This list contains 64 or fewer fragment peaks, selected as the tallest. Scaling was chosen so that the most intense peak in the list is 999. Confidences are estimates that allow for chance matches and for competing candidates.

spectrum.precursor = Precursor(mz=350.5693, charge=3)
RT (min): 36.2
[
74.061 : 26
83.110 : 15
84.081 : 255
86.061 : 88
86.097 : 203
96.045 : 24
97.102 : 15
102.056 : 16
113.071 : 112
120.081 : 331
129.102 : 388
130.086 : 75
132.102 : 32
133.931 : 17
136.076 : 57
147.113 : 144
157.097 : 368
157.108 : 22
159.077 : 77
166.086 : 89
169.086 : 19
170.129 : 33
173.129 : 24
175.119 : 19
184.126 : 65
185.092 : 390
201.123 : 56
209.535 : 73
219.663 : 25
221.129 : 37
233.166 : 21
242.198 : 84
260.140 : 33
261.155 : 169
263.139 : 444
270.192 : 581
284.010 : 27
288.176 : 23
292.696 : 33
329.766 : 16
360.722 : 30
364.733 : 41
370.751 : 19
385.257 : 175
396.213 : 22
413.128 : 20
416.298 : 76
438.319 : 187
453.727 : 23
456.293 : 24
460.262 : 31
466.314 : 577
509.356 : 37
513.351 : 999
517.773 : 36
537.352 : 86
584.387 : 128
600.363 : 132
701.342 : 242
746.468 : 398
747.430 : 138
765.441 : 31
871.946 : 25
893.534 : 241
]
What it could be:
#1 RLPVAPLRK (almost certain)
Formula: C48H88N16O10 | Cleavages seen: 6 of 8 | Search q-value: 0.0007 | Taxon: Homo sapiens | Order taken from the database: R1-L2, L7-R8
Fragment assignments:
y1²⁺	74.06
K-NH3 immonium	84.08
L/I immonium	86.10
y1-H2O	129.10
y1-NH3	130.09
y1	147.11
b3-H2O²⁺	175.12
b3²⁺	184.13
a2	242.20
b2	270.19
y5²⁺	292.70
y3	416.30
a4	438.32
b4	466.31
a5	509.36
y4	513.35
b5	537.35
y5	584.39

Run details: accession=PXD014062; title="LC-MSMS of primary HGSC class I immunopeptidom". Source species: Homo sapiens. The sample: material: ovarian tumor tissue; clinical group: high-grade serous ovarian carcinoma; extract: MHC class I immunoprecipitated peptides (W6/32). No protease digestion was performed before the peptides were measured. Data were collected on Q Exactive HF.